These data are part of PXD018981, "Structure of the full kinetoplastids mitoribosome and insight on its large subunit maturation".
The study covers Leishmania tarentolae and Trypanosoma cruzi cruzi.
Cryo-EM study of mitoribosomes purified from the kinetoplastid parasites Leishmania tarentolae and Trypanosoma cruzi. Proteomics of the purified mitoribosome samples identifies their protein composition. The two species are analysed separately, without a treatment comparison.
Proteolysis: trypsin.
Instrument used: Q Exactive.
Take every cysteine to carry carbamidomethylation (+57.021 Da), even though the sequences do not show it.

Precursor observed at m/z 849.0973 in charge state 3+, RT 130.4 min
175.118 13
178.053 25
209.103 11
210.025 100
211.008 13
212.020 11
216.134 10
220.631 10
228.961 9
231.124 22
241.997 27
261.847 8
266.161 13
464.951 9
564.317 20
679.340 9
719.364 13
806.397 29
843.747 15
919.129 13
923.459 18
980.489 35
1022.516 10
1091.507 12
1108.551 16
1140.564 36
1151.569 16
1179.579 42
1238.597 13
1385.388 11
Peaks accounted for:
175.118 → y1
209.103 → internal HA
216.134 → internal SK
266.161 → b2
564.317 → y4
679.340 → y5
719.364 → b13 2+
806.397 → y21 3+
923.459 → b8
980.489 → y8
1091.507 → y9-NH3
1108.551 → y9
1140.564 → y20 2+
1151.569 → b10
1179.579 → y10
1238.597 → b11
Proposed peptide: KHAQETLDEVSKAQGMLDLFER (0.90)
Mods: none
Formula: C109H177N31O37S
Mass error: +2.3 ppm
Intensity explained: 52%
Cleavages seen: 11 of 21
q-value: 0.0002